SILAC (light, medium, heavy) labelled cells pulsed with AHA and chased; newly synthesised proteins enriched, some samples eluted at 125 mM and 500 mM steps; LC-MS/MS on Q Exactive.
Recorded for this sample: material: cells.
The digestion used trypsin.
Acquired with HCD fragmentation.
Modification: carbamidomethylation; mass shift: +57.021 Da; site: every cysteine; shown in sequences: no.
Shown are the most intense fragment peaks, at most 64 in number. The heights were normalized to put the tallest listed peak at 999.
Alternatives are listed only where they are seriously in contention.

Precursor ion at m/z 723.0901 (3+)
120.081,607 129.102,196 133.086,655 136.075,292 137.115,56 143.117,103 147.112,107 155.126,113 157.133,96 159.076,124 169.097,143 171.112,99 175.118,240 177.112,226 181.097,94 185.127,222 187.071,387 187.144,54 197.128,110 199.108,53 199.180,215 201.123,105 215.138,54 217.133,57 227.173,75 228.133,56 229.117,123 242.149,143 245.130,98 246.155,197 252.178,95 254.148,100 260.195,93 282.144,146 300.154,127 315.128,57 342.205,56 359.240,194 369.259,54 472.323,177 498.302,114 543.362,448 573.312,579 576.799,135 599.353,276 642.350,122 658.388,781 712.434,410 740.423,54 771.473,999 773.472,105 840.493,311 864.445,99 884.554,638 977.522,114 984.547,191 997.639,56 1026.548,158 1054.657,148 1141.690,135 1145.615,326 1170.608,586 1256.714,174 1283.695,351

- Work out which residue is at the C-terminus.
  Residue: arginine (R).

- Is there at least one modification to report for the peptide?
  No modification to report.

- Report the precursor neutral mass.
  The calculation (m/z − 1.00728) × 3 returns 2166.248 Da.

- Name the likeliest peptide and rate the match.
  RLVETLQADSGLLLDALLAR
Confidence: almost certain, 99%
Also possible: none

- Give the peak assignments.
    771.473 y(7)
  658.388 y(6)
  884.554 y(8)
  1170.608 b(11)
  543.362 y(5)
  712.434 b(6)
  187.071 AD internal
  1283.695 b(12)
  840.493 b(7)
  599.353 b(5)
  175.118 y(1)
  185.127 AL internal
  199.180 LL-28 internal
  246.155 y(2)
  359.240 y(3)
  472.323 y(4)
  1256.714 y(12)
  1026.548 b(9)
  1054.657 y(10)
  242.149 LQ internal
  1141.690 y(11)
  576.799 b(11)-18(2+)
  300.154 LDA internal
  159.076 AD-28 internal
  229.117 VE internal
  642.350 b(12)(2+)
  498.302 b(4)
  197.128 TL-18 internal
  201.123 VE-28 internal
  143.117 GL-28 internal
  171.112 GL internal
  157.133 AL-28 internal
  252.178 b(2)-18
  227.173 LL internal
  315.128 QAD internal
  997.639 y(9)
  369.259 b(3)
  215.138 TL internal
  187.144 TL-28 internal

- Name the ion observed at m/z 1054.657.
  The peak at m/z 1054.657 belongs to y(10), i.e. the last 10 residues (GLLLDALLAR), charge 1+.

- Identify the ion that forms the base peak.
  m/z 771.473 corresponds to y(7), i.e. the last 7 residues (LDALLAR), charge 1+.

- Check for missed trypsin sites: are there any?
  1 (after R1).

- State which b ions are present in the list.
  b3, b4, b5, b6, b7, b9, b11 and b12.